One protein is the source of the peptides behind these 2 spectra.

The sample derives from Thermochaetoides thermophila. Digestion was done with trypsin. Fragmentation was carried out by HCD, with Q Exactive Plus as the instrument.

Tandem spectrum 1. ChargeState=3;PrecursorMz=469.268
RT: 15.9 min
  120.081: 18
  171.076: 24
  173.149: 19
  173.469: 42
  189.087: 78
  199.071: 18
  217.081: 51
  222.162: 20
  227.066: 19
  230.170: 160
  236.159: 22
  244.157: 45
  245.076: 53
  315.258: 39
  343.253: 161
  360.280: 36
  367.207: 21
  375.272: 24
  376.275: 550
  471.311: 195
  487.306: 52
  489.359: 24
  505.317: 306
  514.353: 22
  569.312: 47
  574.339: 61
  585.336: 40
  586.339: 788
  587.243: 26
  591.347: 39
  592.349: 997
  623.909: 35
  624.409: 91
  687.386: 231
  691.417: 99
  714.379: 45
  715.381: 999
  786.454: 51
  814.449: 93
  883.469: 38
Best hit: (+229.16)-LQDEVSEK(+229.16) (99%)
Ions assigned: 189.087 is int SE-28, 199.071 is int SE-18, 217.081 is int SE, 227.066 is int DE-18, 230.170 is tag ion, 244.157 is y2-18^2+, 245.076 is int DE, 315.258 is a1, 343.253 is b1, 376.275 is y1, 471.311 is b2, 487.306 is y2-18, 505.317 is y2, 569.312 is b3-17, 574.339 is y3-18, 586.339 is b3, 592.349 is y3, 687.386 is a4, 691.417 is y4, 715.381 is b4, 786.454 is a5, 814.449 is b5, 883.469 is b6-18

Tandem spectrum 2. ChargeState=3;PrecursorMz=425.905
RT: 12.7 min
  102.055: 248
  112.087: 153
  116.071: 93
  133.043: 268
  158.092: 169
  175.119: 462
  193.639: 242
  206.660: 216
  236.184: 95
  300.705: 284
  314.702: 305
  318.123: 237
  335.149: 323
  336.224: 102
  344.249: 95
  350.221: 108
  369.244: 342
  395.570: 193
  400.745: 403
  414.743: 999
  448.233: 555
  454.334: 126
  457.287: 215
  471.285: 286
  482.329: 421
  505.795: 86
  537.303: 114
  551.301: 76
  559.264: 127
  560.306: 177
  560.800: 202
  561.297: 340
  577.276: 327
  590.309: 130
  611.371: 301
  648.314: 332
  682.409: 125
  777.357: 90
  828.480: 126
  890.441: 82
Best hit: (+229.16)-RLEAELC(+57.02)R (99%)
Ions assigned: 102.055 is E immonium, 112.087 is R-17 immonium, 133.043 is C(cam) immonium, 158.092 is y1-17, 175.119 is y1, 193.639 is b1^2+, 314.702 is b3^2+, 318.123 is y2-17, 335.149 is y2, 350.221 is b4^2+, 414.743 is b5^2+, 448.233 is y3, 471.285 is b6^2+, 482.329 is b2-17, 551.301 is b7^2+, 559.264 is y4-18, 577.276 is y4, 611.371 is b3-17, 648.314 is y5, 682.409 is b4-17, 777.357 is y6, 828.480 is b5, 890.441 is y7

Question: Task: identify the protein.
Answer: LysM domain-containing protein (CTHT_0025200, G0S5W8, Chaetomium thermophilum).

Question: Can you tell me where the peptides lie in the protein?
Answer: LQDEVSEK (88-95), RLEAELCR (294-301).

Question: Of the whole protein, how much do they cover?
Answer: The covered part amounts to 16 of 327 residues (5%).